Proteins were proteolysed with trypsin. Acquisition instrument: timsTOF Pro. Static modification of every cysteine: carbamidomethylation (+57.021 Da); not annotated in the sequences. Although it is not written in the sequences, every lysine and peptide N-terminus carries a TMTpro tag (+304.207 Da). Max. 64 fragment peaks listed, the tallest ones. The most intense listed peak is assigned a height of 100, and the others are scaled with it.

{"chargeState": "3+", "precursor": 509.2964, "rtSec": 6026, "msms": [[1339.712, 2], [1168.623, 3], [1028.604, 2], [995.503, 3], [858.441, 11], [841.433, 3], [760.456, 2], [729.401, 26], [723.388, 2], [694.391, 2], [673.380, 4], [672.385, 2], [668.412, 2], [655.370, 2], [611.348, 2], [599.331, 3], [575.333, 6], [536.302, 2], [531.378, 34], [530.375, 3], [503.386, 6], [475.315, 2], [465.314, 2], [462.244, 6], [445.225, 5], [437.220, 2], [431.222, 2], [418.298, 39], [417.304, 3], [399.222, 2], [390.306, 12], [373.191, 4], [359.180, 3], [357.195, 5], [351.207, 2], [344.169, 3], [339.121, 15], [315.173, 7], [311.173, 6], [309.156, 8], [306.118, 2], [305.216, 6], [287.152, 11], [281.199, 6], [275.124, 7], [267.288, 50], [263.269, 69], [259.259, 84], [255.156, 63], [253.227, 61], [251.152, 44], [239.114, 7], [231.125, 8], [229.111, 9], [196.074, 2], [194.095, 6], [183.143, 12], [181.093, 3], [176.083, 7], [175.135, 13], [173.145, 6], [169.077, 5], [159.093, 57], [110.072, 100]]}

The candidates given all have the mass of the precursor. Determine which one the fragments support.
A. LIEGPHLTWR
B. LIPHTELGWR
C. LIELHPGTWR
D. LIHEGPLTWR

Option: D; peptide: LIHEGPLTWR.

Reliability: 0.99
Identified fragments:
m/z 110.072: imm. H
m/z 159.093: imm. W
m/z 418.298: b1
m/z 531.378: b2
m/z 729.401: y6
m/z 390.306: a1
m/z 858.441: y7
m/z 462.244: y3
m/z 305.216: cleaved tag
m/z 503.386: a2
m/z 575.333: y4
m/z 445.225: y3-NH3
m/z 841.433: y7-NH3
m/z 344.169: y2-NH3
m/z 995.503: y8
m/z 672.385: y5